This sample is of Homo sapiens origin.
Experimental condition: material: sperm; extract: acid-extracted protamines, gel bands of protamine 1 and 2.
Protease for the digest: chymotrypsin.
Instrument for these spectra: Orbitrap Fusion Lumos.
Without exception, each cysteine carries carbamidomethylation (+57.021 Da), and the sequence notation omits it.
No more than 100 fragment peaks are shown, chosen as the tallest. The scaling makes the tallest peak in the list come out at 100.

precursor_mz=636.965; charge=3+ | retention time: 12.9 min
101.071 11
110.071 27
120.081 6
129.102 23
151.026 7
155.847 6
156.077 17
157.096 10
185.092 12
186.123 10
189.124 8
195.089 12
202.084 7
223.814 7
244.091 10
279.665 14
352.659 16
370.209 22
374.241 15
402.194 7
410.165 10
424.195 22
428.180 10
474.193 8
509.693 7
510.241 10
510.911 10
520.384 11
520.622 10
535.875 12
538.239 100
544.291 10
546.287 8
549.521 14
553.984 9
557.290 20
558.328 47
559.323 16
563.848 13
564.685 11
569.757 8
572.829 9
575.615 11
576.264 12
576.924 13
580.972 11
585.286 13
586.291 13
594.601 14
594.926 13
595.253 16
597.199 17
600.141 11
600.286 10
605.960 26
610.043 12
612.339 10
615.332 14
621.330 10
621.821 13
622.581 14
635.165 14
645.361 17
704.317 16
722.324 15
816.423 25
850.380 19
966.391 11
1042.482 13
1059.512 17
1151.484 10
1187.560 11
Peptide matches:
#1 HGTQNPSQDQGNSPSGKGL - 99%
Cleavages seen: 10 of 18
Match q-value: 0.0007
Protein match: Semenogelin-2 (SEMG2, Q02383)
Neutral mass: 1907.873 Da
Identified fragments:
immonium Q	101.071
immonium H	110.071
y2	189.124
b2	195.089
y6^2+	279.665
b7-H2O^2+	352.659
internal PSGK	370.209
y4	374.241
b4	424.195
internal PSQD	428.180
a5	510.241
b5	538.239
y6	558.328
y12-H2O^2+	585.286
y7	645.361
b7-H2O	704.317
b7	722.324
y9	816.423
b8	850.380
y11-NH3	1042.482
y11	1059.512
y12	1187.560